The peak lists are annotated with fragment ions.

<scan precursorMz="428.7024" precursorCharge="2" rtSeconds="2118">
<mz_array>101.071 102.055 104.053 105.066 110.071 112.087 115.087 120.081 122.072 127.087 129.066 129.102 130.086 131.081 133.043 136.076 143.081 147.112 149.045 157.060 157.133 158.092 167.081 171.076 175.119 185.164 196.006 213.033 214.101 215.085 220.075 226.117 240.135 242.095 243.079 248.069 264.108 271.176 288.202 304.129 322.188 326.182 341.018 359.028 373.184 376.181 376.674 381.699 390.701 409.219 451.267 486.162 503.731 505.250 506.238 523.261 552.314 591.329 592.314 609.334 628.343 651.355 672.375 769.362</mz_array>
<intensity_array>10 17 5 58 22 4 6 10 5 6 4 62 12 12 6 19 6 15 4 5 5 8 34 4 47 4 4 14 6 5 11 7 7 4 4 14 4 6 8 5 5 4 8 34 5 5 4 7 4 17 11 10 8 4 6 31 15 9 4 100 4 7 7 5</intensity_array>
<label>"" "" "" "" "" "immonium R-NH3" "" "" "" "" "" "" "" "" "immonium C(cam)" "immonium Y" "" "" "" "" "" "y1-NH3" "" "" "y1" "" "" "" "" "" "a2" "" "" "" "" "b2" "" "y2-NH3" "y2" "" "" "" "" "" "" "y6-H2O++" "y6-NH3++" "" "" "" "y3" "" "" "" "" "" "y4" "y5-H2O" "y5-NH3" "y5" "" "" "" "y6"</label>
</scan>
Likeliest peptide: SC[+57.0215]GTYLR
How sure: almost certain
Formula: C35H57N11O12S; Monoisotopic mass: 855.3909 Da; Matched intensity: 34%; Cleavages seen: 6 of 6; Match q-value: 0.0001; Organism: Mus musculus; Measured neutral mass: 855.390 Da; Order not fixed by the main ion series: none

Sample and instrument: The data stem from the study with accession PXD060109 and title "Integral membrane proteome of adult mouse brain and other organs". Sample from Mus musculus. Experimental condition: genotype: wild type; material: lung; extract: integral membrane fraction (carbonate-extracted); time: adult. Proteolysis: trypsin.